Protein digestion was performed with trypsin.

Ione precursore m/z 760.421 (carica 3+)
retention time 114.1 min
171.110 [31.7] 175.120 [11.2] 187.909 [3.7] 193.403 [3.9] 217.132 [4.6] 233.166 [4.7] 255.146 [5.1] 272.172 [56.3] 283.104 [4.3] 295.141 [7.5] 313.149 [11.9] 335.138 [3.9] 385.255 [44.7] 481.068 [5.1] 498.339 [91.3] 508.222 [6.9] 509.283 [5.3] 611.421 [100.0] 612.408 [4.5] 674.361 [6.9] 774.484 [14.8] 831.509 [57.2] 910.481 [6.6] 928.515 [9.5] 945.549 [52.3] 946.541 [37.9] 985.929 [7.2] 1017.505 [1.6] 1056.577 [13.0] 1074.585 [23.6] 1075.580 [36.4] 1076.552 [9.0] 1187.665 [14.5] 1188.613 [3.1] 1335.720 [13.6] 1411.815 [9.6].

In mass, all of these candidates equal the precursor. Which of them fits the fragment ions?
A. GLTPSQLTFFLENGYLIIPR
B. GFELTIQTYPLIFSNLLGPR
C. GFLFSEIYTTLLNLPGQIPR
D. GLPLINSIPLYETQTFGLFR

It's A: GLTPSQLTFFLENGYLIIPR. Matched b and y ions stand at 11 for A, 2 for B, 3 for C and 2 for D.

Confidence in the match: near certain, 99%
Fragment ions: {"b2+": 171.110, "y1+": 175.120, "y2-NH3+": 255.146, "y2+": 272.172, "internal FF": 295.141, "internal PSQ": 313.149, "y3+": 385.255, "y4+": 498.339, "y5+": 611.421, "y6+": 774.484, "y7+": 831.509, "y8-NH3+": 928.515, "y8+": 945.549, "y9-H2O+": 1056.577, "y9+": 1074.585, "y10+": 1187.665, "b11-NH3+": 1188.613}